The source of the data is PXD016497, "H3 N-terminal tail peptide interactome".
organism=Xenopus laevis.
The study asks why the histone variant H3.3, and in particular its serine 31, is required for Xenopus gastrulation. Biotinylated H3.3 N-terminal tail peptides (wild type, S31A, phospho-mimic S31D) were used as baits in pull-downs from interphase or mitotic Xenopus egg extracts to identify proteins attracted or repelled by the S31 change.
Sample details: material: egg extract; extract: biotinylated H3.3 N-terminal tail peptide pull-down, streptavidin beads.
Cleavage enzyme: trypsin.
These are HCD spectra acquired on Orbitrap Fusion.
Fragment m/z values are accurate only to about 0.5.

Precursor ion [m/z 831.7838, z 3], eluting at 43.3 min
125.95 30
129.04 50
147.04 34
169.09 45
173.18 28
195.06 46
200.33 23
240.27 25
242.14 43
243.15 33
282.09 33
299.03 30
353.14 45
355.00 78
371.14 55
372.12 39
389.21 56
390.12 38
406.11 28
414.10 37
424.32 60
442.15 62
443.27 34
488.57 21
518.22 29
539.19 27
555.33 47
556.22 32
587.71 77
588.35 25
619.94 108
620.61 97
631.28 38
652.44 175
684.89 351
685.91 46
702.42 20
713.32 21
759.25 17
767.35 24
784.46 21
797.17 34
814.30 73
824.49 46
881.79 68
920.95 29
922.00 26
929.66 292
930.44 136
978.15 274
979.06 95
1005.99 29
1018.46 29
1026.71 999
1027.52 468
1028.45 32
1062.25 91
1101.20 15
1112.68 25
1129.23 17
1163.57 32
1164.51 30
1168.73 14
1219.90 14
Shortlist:
  APTTAPPPPPPIRPGQSGPPPPPNR [probable]
Modified residues: none
Chemical formula: C113H177N33O31
Monoisotopic mass: 2492.3288 Da
Intensity explained: 52%
Precursor neutral mass: 2492.330 Da
Residues the ladder does not order: A1-P2, P8-R25
Explained peaks:
125.95 30 ?
129.04 50 ?
147.04 34 ?
169.09 45 b2
173.18 28 ?
195.06 46 ?
200.33 23 ?
240.27 25 ?
242.14 43 ?
243.15 33 ?
282.09 33 ?
299.03 30 ?
353.14 45 b4-18
355.00 78 ?
371.14 55 b4
372.12 39 ?
389.21 56 ?
390.12 38 ?
406.11 28 ?
414.10 37 ?
424.32 60 b5-18
442.15 62 b5
443.27 34 ?
488.57 21 ?
518.22 29 ?
539.19 27 b6
555.33 47 ?
556.22 32 ?
587.71 77 ?
588.35 25 ?
619.94 108 y18(3+)
620.61 97 ?
631.28 38 ?
652.44 175 y19(3+)
684.89 351 y20(3+)
685.91 46 ?
702.42 20 ?
713.32 21 ?
759.25 17 ?
767.35 24 ?
784.46 21 ?
797.17 34 ?
814.30 73 ?
824.49 46 ?
881.79 68 ?
920.95 29 ?
922.00 26 ?
929.66 292 y18(2+)
930.44 136 ?
978.15 274 y19(2+)
979.06 95 ?
1005.99 29 ?
1018.46 29 ?
1026.71 999 y20(2+)
1027.52 468 ?
1028.45 32 ?
1062.25 91 y21(2+)
1101.20 15 ?
1112.68 25 y22(2+)
1129.23 17 ?
1163.57 32 ?
1164.51 30 ?
1168.73 14 ?
1219.90 14 ?